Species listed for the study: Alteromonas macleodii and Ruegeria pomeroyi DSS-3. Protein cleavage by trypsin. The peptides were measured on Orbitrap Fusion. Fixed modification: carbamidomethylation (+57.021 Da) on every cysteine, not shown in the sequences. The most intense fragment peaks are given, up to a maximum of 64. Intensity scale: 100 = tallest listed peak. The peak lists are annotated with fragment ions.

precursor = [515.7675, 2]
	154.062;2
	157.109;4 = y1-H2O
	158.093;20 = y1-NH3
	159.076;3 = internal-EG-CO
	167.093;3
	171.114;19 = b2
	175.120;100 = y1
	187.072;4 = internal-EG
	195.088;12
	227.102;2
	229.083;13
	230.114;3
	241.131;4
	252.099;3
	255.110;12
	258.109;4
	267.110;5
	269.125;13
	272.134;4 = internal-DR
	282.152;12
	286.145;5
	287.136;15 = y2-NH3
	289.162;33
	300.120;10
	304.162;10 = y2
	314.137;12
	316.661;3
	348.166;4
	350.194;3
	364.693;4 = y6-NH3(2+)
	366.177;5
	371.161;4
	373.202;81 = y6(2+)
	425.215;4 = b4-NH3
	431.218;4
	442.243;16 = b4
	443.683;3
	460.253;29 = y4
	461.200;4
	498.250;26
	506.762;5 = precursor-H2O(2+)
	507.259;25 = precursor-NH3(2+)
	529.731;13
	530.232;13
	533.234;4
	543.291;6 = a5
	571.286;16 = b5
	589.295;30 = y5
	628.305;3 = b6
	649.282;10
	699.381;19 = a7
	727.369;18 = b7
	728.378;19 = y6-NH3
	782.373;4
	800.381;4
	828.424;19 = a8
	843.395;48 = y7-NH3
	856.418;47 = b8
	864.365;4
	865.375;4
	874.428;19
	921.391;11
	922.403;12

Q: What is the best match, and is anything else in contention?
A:
1. GIDREGVER: secure

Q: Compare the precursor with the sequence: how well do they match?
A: Calc. m/z 515.7674, error +0.1 ppm.

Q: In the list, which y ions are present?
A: y1, y2, y4, y5 and y6.

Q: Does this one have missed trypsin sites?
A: missed=1; after R4.

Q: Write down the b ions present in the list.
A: b2, b4, b5, b6, b7 and b8.